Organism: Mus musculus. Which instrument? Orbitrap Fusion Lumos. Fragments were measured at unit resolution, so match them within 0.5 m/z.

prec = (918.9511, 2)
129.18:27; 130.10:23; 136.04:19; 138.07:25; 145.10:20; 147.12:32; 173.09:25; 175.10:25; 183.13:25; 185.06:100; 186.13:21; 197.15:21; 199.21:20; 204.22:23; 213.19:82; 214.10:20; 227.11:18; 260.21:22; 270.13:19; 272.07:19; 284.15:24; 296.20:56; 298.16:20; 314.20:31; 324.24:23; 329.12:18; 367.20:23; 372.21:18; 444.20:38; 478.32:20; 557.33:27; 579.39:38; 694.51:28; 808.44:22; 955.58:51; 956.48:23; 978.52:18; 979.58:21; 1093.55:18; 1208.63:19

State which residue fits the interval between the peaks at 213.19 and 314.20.
Observed difference: 101.01. Matching residue: threonine (T). Residue mass: 101.05.

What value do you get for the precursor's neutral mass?
(m/z − 1.00728) × 2 = 1835.888 Da.

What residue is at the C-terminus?
Lysine (K)

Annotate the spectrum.
y1-H2O: 129.18
y1: 147.12
a2: 185.06
b2: 213.19
y2: 260.21
b3-H2O: 296.20
b3: 314.20
y3-H3PO4: 329.12
b4-H2O: 367.20
y4-H3PO4: 444.20
y5-H3PO4: 557.33
y6-H3PO4: 694.51
y7-H3PO4: 808.44
y9-H3PO4: 978.52
y10-H3PO4: 1093.55

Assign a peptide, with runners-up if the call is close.
VITAFNDGLNHLDS[Phospho]LK
Assignment confidence: 99%

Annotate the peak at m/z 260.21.
m/z 260.21: y2, the last 2 residues (LK), charge 1+.

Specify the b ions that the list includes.
b2 and b3.

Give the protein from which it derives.
Hemoglobin subunit beta-1 (Hbb-b1, P02088), residues 68 to 83.